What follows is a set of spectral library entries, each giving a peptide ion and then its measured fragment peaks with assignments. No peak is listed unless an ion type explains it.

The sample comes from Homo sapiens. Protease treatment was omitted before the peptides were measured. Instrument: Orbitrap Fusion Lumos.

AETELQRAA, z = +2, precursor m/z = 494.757
102.055	35	imm E
161.093	19	y2
173.093	269	a2
201.088	237	b2
203.104	56	internal ET-CO
213.088	30	internal ET-H2O
231.099	98	internal ET
284.125	37	b3-H2O
302.136	45	b3
317.195	90	y3
344.183	14	internal TEL
413.169	41	b4-H2O
428.227	17	y4-NH3
431.179	23	b4
445.254	253	y4
541.311	14	y5-NH3
558.338	482	y5
669.371	27	y6-H2O
687.382	321	y6
770.420	85	y7-H2O
788.429	999	y7
810.412	38	b7-H2O
828.422	41	b7
881.451	55	b8-H2O
899.461	93	b8
917.472	48	y8
Estimated confidence: confident

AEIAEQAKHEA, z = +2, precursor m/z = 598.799
102.055	31	imm E
110.072	20	imm H
173.093	57	a2
200.140	23	internal AK
201.088	219	b2
314.172	83	b3
329.147	16	internal AEQ
356.158	61	y3
385.210	30	b4
484.253	40	y4
555.291	46	y5
665.340	20	y6-H2O
683.350	56	y6
713.350	16	b7
794.382	75	y7-H2O
812.393	151	y7
865.419	21	y8-H2O
883.430	431	y8
960.492	51	b9-H2O
978.505	90	b9
996.514	430	y9
1079.551	38	a10
1107.547	182	b10
1125.558	77	y10
1196.594	999	p
Estimated confidence: confident